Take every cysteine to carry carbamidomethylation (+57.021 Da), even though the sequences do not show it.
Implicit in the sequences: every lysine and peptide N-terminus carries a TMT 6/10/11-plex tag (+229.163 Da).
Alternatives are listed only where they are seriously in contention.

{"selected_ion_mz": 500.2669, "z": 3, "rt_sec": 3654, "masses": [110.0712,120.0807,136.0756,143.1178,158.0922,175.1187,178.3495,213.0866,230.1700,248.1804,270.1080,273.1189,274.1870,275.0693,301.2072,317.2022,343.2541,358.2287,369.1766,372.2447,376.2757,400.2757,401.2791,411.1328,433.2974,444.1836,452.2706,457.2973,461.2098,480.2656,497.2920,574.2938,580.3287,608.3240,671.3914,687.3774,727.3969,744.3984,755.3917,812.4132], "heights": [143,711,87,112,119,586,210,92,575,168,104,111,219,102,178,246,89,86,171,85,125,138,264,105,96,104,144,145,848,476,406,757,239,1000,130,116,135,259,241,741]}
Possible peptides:
  SYQFGIIGNDR 99%
Modified residues: only the fixed ones | Molecular formula: C64[13C]4H104N17[15N]O20 | Monoisotopic mass: 1497.7779 Da | Matched intensity: 70% | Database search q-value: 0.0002 | Precursor neutral mass: 1497.779 Da | Order not shown by the fragments: G8-D10
Matched peaks:
Imm-F: 120.0807
Imm-Y: 136.0756
y1-NH3: 158.0922
y1: 175.1187
whole tag: 230.1700
y2-NH3: 273.1189
b1: 317.2022
y4-NH3: 444.1836
a2: 452.2706
y4: 461.2098
b2: 480.2656
y5: 574.2938
a3: 580.3287
b3: 608.3240
y6: 687.3774
a4: 727.3969
y7: 744.3984
b4: 755.3917
b5: 812.4132

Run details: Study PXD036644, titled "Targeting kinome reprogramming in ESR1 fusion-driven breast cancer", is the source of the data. Organisms in this study: Homo sapiens and Mus musculus. Experimental condition: material: patient-derived xenograft tumor; clinical group: ER-positive breast cancer; fraction: 04. enzyme=trypsin. Instrument: LTQ Orbitrap, HCD.